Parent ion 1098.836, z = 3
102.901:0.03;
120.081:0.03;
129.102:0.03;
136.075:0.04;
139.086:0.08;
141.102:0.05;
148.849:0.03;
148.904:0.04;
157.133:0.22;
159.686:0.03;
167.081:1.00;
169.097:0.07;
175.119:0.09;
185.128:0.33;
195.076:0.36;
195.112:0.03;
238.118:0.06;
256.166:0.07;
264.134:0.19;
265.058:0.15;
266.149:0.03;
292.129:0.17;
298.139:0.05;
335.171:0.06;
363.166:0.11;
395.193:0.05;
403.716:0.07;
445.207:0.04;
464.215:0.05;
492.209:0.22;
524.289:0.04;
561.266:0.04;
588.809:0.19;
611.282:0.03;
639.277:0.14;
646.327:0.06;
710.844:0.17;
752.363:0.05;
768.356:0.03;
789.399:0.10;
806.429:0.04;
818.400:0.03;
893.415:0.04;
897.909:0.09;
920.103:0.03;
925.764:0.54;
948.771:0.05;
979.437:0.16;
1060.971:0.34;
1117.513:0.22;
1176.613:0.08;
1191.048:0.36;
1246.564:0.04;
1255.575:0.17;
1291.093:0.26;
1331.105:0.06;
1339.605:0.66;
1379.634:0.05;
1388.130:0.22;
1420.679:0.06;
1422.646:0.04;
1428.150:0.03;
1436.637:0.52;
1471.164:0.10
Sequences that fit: {"ALAPS[Phospho]PPAEFIYYC[Carbamidomethyl]VDEDELQPYTNRR": "99%"}
Molecular formula: C144H213N36O49PS
Theoretical neutral mass: 3293.4740 Da
Share of listed intensity explained: 55%
Bonds covered: 18 of 26
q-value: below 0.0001
Taxon: Homo sapiens
Fragment matches:
- 175.119: y1
- 806.429: y6
- 403.716: y6²⁺
- 524.289: y8²⁺
- 1176.613: y9
- 588.809: y9²⁺
- 646.327: y10²⁺
- 1420.679: y11
- 710.844: y11²⁺
- 768.356: y12²⁺
- 897.909: y14²⁺
- 979.437: y15²⁺
- 1060.971: y16²⁺
- 1117.513: y17²⁺
- 1191.048: y18²⁺
- 1255.575: y19²⁺
- 1291.093: y20²⁺
- 1339.605: y21²⁺
- 1388.130: y22²⁺
- 185.128: b2
- 256.166: b3
- 789.399: y6-NH3
- 1246.564: y19-H2O²⁺
- 1331.105: y21-NH3²⁺
- 1379.634: y22-NH3²⁺
- 1422.646: y23-H3PO4²⁺
- 1471.164: y24-H3PO4²⁺
- 157.133: a2
- 141.102: internal AP-CO
- 169.097: internal AP
- 195.112: internal PP
- 265.058: internal PS[Phospho]
- 266.149: internal PPA
- 298.139: internal PAE
- 395.193: internal PPAE
- 445.207: internal PAEF
- 120.081: immonium F
- 136.075: immonium Y

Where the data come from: Sample organism: Homo sapiens. Recorded for this sample: health: multiple myeloma; strain: AMO-1; extract: phosphopeptide enrichment (Fe3+-IMAC). Enzyme used for proteolysis: trypsin. MS2 spectra: HCD, acquired on Q Exactive Plus.